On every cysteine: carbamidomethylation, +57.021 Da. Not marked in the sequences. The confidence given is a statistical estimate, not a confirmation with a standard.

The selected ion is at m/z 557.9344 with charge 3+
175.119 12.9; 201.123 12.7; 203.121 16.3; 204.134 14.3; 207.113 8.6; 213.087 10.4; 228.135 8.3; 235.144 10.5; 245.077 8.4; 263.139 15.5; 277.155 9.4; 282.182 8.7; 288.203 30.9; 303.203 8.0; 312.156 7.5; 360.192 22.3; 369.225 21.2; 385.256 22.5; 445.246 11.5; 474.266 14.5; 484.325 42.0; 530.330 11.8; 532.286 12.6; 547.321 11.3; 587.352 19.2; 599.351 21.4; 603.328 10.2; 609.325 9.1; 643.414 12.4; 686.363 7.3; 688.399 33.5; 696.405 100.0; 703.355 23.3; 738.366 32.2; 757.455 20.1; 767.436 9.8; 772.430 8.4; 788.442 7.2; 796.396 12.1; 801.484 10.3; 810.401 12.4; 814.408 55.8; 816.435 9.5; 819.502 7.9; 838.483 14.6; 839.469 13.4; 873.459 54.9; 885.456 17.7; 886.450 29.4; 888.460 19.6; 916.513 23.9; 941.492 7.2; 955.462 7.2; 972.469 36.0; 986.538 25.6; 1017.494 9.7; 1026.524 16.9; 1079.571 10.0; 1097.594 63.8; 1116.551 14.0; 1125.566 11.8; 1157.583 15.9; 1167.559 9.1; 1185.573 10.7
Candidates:
  TM(ox)VEFLGQM(ox)AYPPR: highly likely, 90%
PTMs: oxidation on M2 and oxidation on M9 | Calculated monoisotopic mass: 1670.7797 Da | Precursor mass error: +1.0 ppm | Share of listed intensity explained: 7% | Neutral mass: 1670.781 Da
Peak labels:
mz,ion
175.119,y1
369.225,y3
532.286,y4
603.328,y5
686.363,y6-CH4SO
703.355,y12-H2O++
Probable second peptide in the scan: EDLNLNLVGK, charge 2, m/z 557.81; its peaks: y2 204.134, b2 245.077, y3 303.203, y5 530.330, y6 643.414, y7 757.455

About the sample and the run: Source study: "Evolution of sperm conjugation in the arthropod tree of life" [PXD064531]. Conditions of this sample: organism: Cuerna striata; material: spermatostyles (pooled from several males); extract: SDS-PAGE gel slice, in-gel tryptic digest; fraction: gel slice 2. Cleaved with trypsin. For these measurements the instrument was Orbitrap Fusion Lumos.